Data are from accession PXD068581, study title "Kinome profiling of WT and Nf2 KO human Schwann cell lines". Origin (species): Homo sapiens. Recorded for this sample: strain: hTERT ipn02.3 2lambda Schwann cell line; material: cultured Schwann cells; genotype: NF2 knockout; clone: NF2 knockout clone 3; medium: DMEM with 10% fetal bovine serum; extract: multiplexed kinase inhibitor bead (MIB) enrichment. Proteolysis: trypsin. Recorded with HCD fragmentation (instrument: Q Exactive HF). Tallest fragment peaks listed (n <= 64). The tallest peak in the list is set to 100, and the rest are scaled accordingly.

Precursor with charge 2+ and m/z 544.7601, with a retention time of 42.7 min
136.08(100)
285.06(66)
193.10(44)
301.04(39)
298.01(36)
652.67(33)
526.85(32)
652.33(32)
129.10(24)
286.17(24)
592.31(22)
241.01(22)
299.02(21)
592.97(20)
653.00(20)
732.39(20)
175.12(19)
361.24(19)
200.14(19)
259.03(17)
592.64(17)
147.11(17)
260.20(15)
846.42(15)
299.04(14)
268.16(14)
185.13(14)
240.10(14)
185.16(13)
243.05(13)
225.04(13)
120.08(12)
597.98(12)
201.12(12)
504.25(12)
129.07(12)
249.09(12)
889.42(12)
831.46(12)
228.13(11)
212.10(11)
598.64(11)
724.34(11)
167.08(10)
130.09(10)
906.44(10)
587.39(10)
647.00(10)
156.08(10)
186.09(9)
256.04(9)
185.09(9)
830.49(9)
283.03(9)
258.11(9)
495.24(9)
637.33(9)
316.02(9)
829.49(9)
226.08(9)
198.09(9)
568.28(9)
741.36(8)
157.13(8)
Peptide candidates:
#1 QNLDHYNGK	low
Observed mass: 1087.506 Da
Peak labels:
* 129.10 = y1-H2O
* 130.09 = y1-NH3
* 136.08 = imm(Y)
* 147.11 = y1
* 226.08 = b2-NH3
* 846.42 = y7